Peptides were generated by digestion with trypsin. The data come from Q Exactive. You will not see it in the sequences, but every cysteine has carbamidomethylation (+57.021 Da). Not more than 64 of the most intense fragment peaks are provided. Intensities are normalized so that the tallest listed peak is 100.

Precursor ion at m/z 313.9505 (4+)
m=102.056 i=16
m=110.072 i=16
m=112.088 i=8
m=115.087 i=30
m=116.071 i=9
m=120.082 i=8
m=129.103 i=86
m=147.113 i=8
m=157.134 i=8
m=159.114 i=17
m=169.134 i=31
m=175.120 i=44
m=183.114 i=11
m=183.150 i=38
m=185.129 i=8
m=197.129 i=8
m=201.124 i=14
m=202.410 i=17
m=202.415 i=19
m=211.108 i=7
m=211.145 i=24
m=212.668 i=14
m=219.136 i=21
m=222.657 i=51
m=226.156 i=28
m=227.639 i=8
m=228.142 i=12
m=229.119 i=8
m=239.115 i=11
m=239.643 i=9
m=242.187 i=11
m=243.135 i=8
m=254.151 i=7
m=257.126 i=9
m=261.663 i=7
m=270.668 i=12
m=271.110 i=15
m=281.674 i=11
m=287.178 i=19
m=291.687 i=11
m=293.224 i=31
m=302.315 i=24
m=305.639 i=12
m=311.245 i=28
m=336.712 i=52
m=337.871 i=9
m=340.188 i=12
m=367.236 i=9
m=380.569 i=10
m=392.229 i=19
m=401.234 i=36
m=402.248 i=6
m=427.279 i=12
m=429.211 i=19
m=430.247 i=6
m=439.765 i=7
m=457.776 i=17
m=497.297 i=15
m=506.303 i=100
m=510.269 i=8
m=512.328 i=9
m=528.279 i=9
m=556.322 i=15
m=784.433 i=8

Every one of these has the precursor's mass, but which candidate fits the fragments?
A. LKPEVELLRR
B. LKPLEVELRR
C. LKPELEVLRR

B
Totals of matched b and y ions: 7 for A, 10 for B and 8 for C.

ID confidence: 99%
Ion assignments: y1 +R 175.120, y3²⁺ +LR 222.657, y4²⁺ +E 287.178, y5²⁺ +V 336.712, y6²⁺ +E 401.234, y7²⁺ +L 457.776, y8²⁺ +P 506.303, y8³⁺ 337.871, y9³⁺ +K 380.569, b2 +LK 242.187, y3-NH3 427.279, y4-NH3 556.322, y6-NH3 784.433, y6-H2O²⁺ 392.229, y8-H2O²⁺ 497.297, a3 311.245, internal PLE 340.188, imm E 102.056, imm R-NH3 112.088